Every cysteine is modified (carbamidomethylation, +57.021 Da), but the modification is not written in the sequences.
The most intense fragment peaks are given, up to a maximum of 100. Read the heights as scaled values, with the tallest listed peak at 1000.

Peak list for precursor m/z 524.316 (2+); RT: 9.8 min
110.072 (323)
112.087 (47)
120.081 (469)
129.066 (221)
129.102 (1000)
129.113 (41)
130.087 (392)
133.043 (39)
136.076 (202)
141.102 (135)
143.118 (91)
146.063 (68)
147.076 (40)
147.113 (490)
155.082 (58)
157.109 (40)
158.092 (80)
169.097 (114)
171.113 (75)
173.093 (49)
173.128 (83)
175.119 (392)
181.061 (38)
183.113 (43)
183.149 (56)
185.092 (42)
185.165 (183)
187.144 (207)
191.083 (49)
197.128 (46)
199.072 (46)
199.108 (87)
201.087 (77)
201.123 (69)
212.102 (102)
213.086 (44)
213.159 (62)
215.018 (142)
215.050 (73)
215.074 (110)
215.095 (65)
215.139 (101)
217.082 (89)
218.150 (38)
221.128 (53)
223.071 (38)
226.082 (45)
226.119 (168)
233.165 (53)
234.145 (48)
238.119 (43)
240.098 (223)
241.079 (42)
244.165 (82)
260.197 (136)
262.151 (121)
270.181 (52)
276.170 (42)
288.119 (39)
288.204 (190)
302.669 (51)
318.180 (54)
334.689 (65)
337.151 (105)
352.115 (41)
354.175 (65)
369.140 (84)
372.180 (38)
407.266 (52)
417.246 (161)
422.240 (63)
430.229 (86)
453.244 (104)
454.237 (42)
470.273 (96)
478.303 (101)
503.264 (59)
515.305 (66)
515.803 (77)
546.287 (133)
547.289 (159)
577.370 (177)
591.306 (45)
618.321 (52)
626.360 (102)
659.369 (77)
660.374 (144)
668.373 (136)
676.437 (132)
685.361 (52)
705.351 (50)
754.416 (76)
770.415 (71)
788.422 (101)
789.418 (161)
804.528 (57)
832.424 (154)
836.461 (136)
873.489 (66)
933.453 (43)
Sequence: ENKVVAFIK, probability 0.99
Modified residues: none | Intensity explained: 33% | Protein's organism: Brachypodium distachyon | Measured neutral mass: 1046.617 Da | Stretches of unproven order: E1-N2
Identified fragments:
120.081,F immonium
129.102,y(1)-H2O+
130.087,y(1)-NH3+
147.113,y(1)+
226.082,b(2)-H2O+
260.197,y(2)+
270.181,internal-VVA
318.180,internal-VAF
354.175,b(3)-H2O+
372.180,b(3)+
407.266,y(3)+
453.244,b(4)-H2O+
454.237,b(4)-NH3+
478.303,y(4)+
515.305,precursor-H2O++
515.803,precursor-NH3++
577.370,y(5)+
676.437,y(6)+
770.415,b(7)-H2O+
788.422,b(7)+
804.528,y(7)+

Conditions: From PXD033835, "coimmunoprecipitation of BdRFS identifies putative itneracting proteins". The specimen is from Brachypodium distachyon. Recorded for this sample: material: leaf; health: healthy; extract: co-immunoprecipitation eluate, in-gel trypsin digest. The peptides come from proteins digested with trypsin. Fragmentation was carried out by HCD, with Q Exactive HF as the instrument.